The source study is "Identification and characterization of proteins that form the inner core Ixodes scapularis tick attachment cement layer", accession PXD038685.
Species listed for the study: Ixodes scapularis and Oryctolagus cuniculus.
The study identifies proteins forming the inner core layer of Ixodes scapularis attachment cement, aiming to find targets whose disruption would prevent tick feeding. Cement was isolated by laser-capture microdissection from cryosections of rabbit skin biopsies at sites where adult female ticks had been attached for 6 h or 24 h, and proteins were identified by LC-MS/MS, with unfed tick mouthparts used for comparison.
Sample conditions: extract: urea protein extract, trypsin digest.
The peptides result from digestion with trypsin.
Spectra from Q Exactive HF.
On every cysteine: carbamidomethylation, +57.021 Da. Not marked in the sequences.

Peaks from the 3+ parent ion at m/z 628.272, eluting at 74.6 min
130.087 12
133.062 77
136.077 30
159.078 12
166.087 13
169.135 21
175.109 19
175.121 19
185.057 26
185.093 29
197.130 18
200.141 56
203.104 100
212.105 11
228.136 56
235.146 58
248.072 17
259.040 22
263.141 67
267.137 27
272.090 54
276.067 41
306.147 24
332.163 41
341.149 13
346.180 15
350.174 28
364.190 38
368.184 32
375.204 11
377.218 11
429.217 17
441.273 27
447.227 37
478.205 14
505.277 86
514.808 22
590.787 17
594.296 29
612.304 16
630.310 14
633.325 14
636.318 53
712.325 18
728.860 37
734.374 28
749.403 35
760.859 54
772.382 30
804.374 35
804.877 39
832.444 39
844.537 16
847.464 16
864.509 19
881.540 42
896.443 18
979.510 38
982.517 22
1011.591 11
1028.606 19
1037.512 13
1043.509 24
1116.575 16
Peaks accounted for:
175.121 → y1
248.072 → a2
276.067 → b2
341.149 → PNE internal
375.204 → y7^2
377.218 → y3
478.205 → PNEH internal
505.277 → y5
590.787 → y10^2
636.318 → y6
712.325 → y12^2
728.860 → y13-64^2
749.403 → y7
760.859 → y13^2
804.374 → y14^2
804.877 → y14^2 iso1
832.444 → y8-64
896.443 → y8
979.510 → y9-64
1043.509 → y9
1116.575 → y10-64
Putative peptide: DCSPNEHFM(ox)IMGATTR (near certain, 99%)
PTMs: oxidation on M9
Chemical formula: C76H119N23O27S3
Share of listed intensity explained: 33%
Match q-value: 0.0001
Precursor neutral mass: 1881.794 Da